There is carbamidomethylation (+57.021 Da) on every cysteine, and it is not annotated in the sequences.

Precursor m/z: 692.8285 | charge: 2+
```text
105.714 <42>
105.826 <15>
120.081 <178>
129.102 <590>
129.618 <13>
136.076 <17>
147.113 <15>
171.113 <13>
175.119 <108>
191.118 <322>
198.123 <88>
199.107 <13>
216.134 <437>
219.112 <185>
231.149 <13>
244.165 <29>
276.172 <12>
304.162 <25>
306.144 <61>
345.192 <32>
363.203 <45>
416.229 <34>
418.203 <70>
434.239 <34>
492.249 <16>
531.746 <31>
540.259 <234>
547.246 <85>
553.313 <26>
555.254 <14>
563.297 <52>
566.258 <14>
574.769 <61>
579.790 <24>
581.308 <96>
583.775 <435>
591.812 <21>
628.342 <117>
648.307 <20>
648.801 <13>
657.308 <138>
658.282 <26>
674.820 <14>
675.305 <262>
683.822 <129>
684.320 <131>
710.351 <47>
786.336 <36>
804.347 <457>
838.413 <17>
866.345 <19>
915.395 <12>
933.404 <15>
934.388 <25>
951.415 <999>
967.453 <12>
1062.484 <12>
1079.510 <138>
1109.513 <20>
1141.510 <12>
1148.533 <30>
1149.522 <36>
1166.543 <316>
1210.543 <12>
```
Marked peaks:
* 951.415 = y7
* 804.347 = y6
* 216.134 = int SK
* 583.775 = y9^2+
* 191.118 = a2
* 1166.543 = y9
* 675.305 = y5
* 540.259 = y8^2+
* 219.112 = b2
* 120.081 = immonium F
* 1079.510 = y8
* 657.308 = y10^2+
* 684.320 = p-NH3^2+
* 683.822 = p-H2O^2+
* 175.119 = y1
* 581.308 = b5
* 198.123 = int SK-H2O
* 547.246 = y4
* 418.203 = y3
* 574.769 = y9-H2O^2+
* 306.144 = b3
* 563.297 = b5-H2O
* 710.351 = b6
* 363.203 = int FSK
* 1149.522 = y9-NH3
* 786.336 = y6-H2O
* 434.239 = b4
* 416.229 = b4-H2O
* 345.192 = int FSK-H2O
* 531.746 = y8-NH3^2+
* 1148.533 = y9-H2O
* 553.313 = a5
* 658.282 = y5-NH3
* 304.162 = y2
* 934.388 = y7-NH3
* 648.307 = y10-H2O^2+
* 838.413 = b7
* 933.404 = y7-H2O
* 648.801 = y10-NH3^2+
* 1210.543 = b10
* 1062.484 = y8-NH3
* 967.453 = b8
* 276.172 = int KF
Proposed peptide: AFSKFEQENER
Assignment confidence: very strong, 99%
PTMs: none
Elemental formula: C60H89N17O21
Calculated monoisotopic mass: 1383.6419 Da
Precursor mass error: +0.4 ppm
Backbone bonds with an ion: 10 of 10
Precursor neutral mass: 1383.642 Da
Stretches of unproven order: none

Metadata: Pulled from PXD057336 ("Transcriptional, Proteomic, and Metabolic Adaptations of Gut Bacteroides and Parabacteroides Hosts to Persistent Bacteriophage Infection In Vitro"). Protein digestion was performed with trypsin. Acquisition details: instrument Orbitrap Exploris 480, fragmentation HCD.